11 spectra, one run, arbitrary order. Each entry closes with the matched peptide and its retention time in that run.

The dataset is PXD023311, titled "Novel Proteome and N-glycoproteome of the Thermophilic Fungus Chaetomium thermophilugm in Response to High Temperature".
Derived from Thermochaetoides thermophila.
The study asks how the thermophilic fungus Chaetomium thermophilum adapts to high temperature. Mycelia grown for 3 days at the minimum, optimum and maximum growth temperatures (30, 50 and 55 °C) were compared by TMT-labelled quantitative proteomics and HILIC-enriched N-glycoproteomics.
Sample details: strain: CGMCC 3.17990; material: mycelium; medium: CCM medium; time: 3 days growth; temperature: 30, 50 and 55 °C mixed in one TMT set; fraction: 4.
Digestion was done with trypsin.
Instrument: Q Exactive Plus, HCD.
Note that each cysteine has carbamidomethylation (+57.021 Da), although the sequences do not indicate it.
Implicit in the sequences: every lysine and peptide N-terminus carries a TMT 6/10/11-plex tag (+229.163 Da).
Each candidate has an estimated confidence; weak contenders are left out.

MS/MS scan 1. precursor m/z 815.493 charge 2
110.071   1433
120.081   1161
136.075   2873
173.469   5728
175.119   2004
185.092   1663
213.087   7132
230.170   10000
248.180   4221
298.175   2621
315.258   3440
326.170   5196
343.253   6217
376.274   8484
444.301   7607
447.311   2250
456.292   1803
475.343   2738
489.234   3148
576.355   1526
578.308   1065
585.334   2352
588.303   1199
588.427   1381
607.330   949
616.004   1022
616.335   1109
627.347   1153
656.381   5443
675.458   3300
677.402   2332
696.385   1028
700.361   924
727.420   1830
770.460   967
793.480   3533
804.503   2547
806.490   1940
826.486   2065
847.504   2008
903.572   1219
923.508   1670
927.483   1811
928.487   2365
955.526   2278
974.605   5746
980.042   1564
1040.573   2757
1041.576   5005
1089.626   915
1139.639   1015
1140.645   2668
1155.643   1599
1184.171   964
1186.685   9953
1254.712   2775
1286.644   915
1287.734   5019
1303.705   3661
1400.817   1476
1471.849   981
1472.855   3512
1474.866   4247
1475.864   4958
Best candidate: ITPDAVESLVK - very strong
Peak assignments:
376.274: y1
475.343: y2
588.427: y3
675.458: y4
804.503: y5
903.572: y6
974.605: y7
1089.626: y8
1186.685: y9
1287.734: y10
343.253: b1
444.301: b2
656.381: b4
727.420: b5
826.486: b6
955.526: b7
1155.643: b9
1254.712: b10
585.334: y9-NH3²⁺
315.258: a1
806.490: precursor-H2O²⁺
185.092: internal PD-CO
213.087: internal PD
230.170: whole tag
Elution time: 28.8 minutes

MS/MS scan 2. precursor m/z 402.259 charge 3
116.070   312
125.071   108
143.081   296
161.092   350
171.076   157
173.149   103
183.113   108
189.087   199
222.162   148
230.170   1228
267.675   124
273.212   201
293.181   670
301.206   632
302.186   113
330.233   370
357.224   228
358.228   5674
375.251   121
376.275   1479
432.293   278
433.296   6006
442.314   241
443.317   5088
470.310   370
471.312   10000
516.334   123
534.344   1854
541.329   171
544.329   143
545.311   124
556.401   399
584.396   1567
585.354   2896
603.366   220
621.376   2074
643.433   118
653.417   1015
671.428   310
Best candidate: AGIISTGK - very strong
Peak assignments:
376.275: y1
433.296: y2
534.344: y3
267.675: y3²⁺
621.376: y4
301.206: b1
358.228: b2
471.312: b3
584.396: b4
671.428: b5
516.334: y3-H2O
603.366: y4-H2O
302.186: y4-H2O²⁺
653.417: b5-H2O
273.212: a1
330.233: a2
443.317: a3
556.401: a4
643.433: a5
161.092: internal ST-CO
171.076: internal ST-H2O
189.087: internal ST
230.170: whole tag
Elution time: 16.0 minutes

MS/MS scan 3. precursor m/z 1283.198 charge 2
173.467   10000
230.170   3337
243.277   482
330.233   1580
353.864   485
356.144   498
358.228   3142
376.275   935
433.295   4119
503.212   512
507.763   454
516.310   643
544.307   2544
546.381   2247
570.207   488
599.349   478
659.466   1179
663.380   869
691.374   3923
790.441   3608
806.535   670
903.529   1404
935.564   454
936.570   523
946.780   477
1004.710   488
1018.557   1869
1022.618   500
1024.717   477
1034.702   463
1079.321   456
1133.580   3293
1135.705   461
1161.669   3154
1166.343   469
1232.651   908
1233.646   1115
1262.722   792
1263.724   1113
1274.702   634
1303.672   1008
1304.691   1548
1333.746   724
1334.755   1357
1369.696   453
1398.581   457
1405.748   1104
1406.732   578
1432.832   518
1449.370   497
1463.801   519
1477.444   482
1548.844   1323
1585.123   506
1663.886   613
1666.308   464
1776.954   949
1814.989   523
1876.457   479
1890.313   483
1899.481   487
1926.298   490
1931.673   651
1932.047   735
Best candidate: QWFVLDDVATPEEFLLGK - very strong
Peak assignments:
376.275: y1
433.295: y2
546.381: y3
659.466: y4
806.535: y5
935.564: y6
1161.669: y8
1262.722: y9
1333.746: y10
1432.832: y11
358.228: b1
544.307: b2
691.374: b3
790.441: b4
903.529: b5
1018.557: b6
1133.580: b7
1232.651: b8
1303.672: b9
330.233: a1
516.310: a2
663.380: a3
1274.702: precursor-NH3²⁺
356.144: internal PEE
503.212: internal PEEF
230.170: whole tag
936.570: y6 M+1
1233.646: b8 M+1
1263.724: y9 M+1
Elution time: 36.7 minutes

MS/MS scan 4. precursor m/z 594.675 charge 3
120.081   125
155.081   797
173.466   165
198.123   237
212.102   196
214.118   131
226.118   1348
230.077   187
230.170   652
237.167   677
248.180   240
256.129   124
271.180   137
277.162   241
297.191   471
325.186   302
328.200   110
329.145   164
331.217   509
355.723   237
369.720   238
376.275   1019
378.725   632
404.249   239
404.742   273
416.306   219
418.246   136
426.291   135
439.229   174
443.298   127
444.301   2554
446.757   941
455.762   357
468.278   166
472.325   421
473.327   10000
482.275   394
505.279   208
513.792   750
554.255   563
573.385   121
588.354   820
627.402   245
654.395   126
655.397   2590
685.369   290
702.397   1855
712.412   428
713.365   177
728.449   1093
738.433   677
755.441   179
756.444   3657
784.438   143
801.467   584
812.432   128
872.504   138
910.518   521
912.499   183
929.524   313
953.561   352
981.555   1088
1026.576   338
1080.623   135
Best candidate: TLPNTPGAVNDPK - very strong
Peak assignments:
376.275: y1
473.327: y2
237.167: y2²⁺
588.354: y3
702.397: y4
801.467: y5
872.504: y6
929.524: y7
1026.576: y8
513.792: y8²⁺
331.217: b1
444.301: b2
655.397: b4
756.444: b5
910.518: b7
981.555: b8
1080.623: b9
685.369: y4-NH3
784.438: y5-NH3
912.499: y7-NH3
505.279: y8-NH3²⁺
426.291: b2-H2O
738.433: b5-H2O
416.306: a2
627.402: a4
728.449: a5
953.561: a8
155.081: internal PG
212.102: internal PN
214.118: internal VN
226.118: internal PGA
230.077: internal ND
256.129: internal TPG
325.186: internal LPN
329.145: internal VND
439.229: internal PGAVN
554.255: internal PGAVND
230.170: whole tag
Elution time: 16.2 minutes

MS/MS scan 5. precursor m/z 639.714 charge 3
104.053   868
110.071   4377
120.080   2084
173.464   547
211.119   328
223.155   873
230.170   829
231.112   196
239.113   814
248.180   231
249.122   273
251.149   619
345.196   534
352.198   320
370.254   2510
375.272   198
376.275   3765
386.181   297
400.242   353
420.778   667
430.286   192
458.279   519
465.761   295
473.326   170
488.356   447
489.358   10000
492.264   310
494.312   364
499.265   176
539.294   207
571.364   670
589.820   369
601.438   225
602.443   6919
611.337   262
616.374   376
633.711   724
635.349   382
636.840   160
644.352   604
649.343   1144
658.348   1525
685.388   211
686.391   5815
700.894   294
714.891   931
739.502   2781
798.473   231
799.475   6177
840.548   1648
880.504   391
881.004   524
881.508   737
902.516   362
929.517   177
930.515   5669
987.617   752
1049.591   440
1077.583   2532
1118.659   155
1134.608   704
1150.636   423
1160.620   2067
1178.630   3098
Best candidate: DLIDLMFTHIIK - very strong
Peak assignments:
376.275: y1
489.358: y2
602.443: y3
739.502: y4
370.254: y4²⁺
840.548: y5
420.778: y5²⁺
987.617: y6
494.312: y6²⁺
1118.659: y7
616.374: y8²⁺
345.196: b1
458.279: b2
571.364: b3
686.391: b4
799.475: b5
930.515: b6
1077.583: b7
1178.630: b8
658.348: b9²⁺
714.891: b10²⁺
1160.620: b8-H2O
649.343: b9-H2O²⁺
430.286: a2
902.516: a6
1049.591: a7
1150.636: a8
633.711: precursor-H2O³⁺
211.119: internal TH-CO
223.155: internal HI-CO
231.112: internal FT-H2O
239.113: internal TH
249.122: internal FT
251.149: internal HI
352.198: internal THI
386.181: internal FTH
499.265: internal FTHI
104.053: M immonium
110.071: H immonium
120.080: F immonium
230.170: whole tag
Elution time: 35.4 minutes

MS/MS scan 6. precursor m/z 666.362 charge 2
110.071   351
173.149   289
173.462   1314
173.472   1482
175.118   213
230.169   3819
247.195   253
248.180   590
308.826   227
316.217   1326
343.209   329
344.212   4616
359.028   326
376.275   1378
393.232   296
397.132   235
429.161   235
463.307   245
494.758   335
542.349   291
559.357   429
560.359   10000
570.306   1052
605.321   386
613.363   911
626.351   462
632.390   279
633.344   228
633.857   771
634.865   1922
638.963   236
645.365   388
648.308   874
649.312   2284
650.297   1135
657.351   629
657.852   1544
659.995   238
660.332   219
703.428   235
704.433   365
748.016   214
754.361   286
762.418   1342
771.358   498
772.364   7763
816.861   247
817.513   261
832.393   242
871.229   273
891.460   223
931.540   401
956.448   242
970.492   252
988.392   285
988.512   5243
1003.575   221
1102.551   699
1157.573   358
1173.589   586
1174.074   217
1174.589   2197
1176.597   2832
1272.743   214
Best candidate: NPESDPSK - very strong
Peak assignments:
376.275: y1
463.307: y2
560.359: y3
762.418: y5
891.460: y6
988.512: y7
494.758: y7²⁺
344.212: b1
570.306: b3
772.364: b5
956.448: b7
542.349: y3-H2O
970.492: y7-H2O
754.361: b5-H2O
316.217: a1
657.852: precursor-NH3²⁺
429.161: internal PESD
230.169: whole tag
Elution time: 9.0 minutes

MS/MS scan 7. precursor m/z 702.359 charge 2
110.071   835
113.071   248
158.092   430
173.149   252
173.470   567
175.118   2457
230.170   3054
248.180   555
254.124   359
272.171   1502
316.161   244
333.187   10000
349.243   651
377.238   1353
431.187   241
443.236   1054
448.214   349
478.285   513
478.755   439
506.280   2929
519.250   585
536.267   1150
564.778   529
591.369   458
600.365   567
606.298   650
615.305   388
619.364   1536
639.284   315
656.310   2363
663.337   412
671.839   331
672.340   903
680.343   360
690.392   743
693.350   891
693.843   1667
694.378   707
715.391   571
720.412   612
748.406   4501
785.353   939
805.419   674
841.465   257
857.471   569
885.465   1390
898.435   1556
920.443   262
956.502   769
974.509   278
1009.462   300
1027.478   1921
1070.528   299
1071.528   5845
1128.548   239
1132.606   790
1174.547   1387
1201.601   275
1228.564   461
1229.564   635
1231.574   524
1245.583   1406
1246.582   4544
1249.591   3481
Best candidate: FEIEHADGTR - very strong
Peak assignments:
175.118: y1
333.187: y3
448.214: y4
519.250: y5
656.310: y6
785.353: y7
898.435: y8
1027.478: y9
377.238: b1
506.280: b2
619.364: b3
748.406: b4
885.465: b5
443.236: b5²⁺
956.502: b6
478.755: b6²⁺
1071.528: b7
536.267: b7²⁺
1128.548: b8
564.778: b8²⁺
615.305: b9²⁺
158.092: y1-NH3
316.161: y3-NH3
431.187: y4-NH3
639.284: y6-NH3
1009.462: y9-H2O
606.298: b9-H2O²⁺
349.243: a1
478.285: a2
591.369: a3
720.412: a4
857.471: a5
693.350: precursor-H2O²⁺
693.843: precursor-NH3²⁺
110.071: H immonium
230.170: whole tag
Elution time: 14.5 minutes

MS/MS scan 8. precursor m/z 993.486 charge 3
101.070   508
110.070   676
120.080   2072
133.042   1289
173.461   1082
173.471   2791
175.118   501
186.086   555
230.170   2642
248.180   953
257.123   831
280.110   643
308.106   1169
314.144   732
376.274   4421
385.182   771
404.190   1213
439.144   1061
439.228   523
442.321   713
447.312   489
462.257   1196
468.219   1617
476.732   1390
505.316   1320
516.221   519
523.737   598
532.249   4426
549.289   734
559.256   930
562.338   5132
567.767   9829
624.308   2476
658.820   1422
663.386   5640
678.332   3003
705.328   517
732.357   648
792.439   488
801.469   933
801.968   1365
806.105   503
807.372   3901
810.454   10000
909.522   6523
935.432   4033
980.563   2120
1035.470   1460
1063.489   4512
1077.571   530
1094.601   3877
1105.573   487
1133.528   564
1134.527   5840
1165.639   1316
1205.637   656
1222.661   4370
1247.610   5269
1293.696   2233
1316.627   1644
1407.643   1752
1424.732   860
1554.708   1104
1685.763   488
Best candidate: TMSEEQQALCFMAGANAVFTGEK - very strong
Peak assignments:
376.274: y1
505.316: y2
562.338: y3
663.386: y4
810.454: y5
909.522: y6
980.563: y7
1094.601: y8
1165.639: y9
1222.661: y10
1293.696: y11
1424.732: y12
462.257: b2
549.289: b3
678.332: b4
807.372: b5
935.432: b6
1063.489: b7
1134.527: b8
1247.610: b9
1407.643: b10
1554.708: b11
1685.763: b12
792.439: y5-H2O
1077.571: y8-NH3
1205.637: y10-NH3
186.086: internal AN
257.123: internal QQ
280.110: internal CF-CO
308.106: internal CF
314.144: internal AGAN
439.144: internal CFM
101.070: Q immonium
120.080: F immonium
133.042: C(cam) immonium
230.170: whole tag
Elution time: 34.4 minutes

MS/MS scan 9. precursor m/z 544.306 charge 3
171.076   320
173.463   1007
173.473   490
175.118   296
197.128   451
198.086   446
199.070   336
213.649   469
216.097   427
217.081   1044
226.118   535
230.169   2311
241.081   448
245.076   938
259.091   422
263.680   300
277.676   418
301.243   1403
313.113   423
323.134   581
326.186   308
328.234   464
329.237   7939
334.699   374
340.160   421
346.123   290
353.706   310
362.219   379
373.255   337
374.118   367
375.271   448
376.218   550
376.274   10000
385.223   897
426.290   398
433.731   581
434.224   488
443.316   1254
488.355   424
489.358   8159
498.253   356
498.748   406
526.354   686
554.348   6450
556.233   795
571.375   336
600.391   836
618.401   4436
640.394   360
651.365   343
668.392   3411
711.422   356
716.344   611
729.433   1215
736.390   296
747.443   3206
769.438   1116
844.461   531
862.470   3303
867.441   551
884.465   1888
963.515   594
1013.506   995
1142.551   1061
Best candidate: VPQNTDEELK - very strong
Peak assignments:
376.274: y1
489.358: y2
618.401: y3
747.443: y4
862.470: y5
963.515: y6
329.237: b1
426.290: b2
554.348: b3
668.392: b4
769.438: b5
884.465: b6
1013.506: b7
1142.551: b8
600.391: y3-H2O
729.433: y4-H2O
844.461: y5-H2O
651.365: b4-NH3
867.441: b6-NH3
301.243: a1
526.354: a3
640.394: a4
198.086: internal NT-H2O
199.070: internal TD-H2O
216.097: internal NT
217.081: internal TD
226.118: internal PQ
241.081: internal EE-H2O
245.076: internal DE
259.091: internal EE
340.160: internal PQN
346.123: internal TDE
374.118: internal DEE
556.233: internal PQNTD
230.169: whole tag
Elution time: 15.8 minutes

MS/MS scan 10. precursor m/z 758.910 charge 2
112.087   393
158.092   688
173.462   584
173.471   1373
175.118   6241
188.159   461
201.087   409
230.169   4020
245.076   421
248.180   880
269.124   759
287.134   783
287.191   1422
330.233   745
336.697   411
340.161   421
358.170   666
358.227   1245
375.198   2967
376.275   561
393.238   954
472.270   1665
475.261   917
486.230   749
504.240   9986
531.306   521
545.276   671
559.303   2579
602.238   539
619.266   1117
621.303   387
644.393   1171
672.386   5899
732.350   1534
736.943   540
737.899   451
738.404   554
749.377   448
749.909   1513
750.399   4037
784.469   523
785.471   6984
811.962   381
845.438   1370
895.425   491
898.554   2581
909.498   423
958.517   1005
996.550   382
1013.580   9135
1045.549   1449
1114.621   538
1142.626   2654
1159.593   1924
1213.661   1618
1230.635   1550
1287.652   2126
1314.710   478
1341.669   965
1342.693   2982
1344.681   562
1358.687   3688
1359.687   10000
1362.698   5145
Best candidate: GANSLILDEAER - very strong
Peak assignments:
175.118: y1
375.198: y3
504.240: y4
619.266: y5
732.350: y6
845.438: y7
958.517: y8
1045.549: y9
1159.593: y10
1230.635: y11
287.191: b1
358.227: b2
472.270: b3
559.303: b4
672.386: b5
785.471: b6
898.554: b7
1013.580: b8
1142.626: b9
1213.661: b10
1342.693: b11
158.092: y1-NH3
287.134: y2-NH3
358.170: y3-NH3
486.230: y4-H2O
602.238: y5-NH3
996.550: b8-NH3
330.233: a2
531.306: a4
644.393: a5
1114.621: a9
1314.710: a11
749.909: precursor-H2O²⁺
750.399: precursor-NH3²⁺
201.087: internal EA
245.076: internal DE
112.087: R-NH3 immonium
230.169: whole tag
Elution time: 20.6 minutes

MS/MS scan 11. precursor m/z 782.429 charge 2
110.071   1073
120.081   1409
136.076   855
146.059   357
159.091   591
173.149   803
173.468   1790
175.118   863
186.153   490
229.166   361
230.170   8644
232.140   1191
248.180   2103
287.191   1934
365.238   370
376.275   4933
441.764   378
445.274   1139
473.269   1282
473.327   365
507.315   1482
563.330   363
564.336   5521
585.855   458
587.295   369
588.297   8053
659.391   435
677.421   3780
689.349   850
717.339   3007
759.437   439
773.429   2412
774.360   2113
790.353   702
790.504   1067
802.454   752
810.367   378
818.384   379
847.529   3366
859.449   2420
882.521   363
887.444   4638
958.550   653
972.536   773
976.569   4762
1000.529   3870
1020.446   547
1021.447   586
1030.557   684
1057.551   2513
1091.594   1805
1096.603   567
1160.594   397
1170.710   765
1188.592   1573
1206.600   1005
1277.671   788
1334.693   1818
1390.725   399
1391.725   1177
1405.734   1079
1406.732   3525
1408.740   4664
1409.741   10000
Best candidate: GWDEGLLGMK - very strong
Peak assignments:
376.275: y1
507.315: y2
564.336: y3
677.421: y4
790.504: y5
847.529: y6
976.569: y7
1091.594: y8
1277.671: y9
287.191: b1
473.269: b2
588.297: b3
717.339: b4
774.360: b5
887.444: b6
1000.529: b7
1057.551: b8
1188.592: b9
958.550: y7-H2O
445.274: a2
689.349: a4
859.449: a6
972.536: a7
1160.594: a9
773.429: precursor-H2O²⁺
159.091: W immonium
230.170: whole tag
Elution time: 30.2 minutes